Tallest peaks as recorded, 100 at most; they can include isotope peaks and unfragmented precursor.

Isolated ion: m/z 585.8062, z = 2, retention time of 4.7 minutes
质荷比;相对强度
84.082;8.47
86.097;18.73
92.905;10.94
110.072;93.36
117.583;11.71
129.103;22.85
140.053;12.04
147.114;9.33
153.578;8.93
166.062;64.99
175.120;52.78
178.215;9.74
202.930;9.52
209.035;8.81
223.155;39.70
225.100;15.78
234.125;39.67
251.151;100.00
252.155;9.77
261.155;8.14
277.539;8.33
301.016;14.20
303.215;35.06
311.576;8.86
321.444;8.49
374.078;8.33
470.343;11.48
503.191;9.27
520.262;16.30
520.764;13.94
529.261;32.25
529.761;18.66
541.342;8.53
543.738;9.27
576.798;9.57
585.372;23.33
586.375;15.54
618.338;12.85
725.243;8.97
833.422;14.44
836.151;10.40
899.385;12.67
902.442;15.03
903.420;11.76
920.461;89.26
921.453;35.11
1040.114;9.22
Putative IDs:
- LHSNTWEKR [confident, 99%]
Modifications: none
Formula: C51H79N17O15
Error: +3.2 ppm
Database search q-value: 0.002
Precursor neutral mass: 1169.598 Da
Peak annotations: 84.082: immonium K-NH3; 86.097: immonium L/I; 110.072: immonium H; 175.120: y1; 223.155: a2; 225.100: internal HS; 251.151: b2; 252.155: b2 isotope; 303.215: y2; 520.262: y8-H2O^2+; 520.764: y8-H2O^2+ isotope; 529.261: y8^2+; 529.761: y8^2+ isotope; 576.798: prec-H2O^2+; 618.338: y4; 833.422: y6; 902.442: y7-H2O; 920.461: y7

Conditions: Organisms in this study: Candidatus Kuenenia stuttgartensis and Candidatus Brocadia sapporoensis. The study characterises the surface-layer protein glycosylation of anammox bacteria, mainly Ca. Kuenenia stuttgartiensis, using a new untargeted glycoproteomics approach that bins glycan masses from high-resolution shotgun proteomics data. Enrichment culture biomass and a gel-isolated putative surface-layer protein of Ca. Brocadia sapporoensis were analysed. Sample details: material: enrichment culture biomass. The protease used was trypsin. Instrument = Q Exactive; fragmentation = HCD.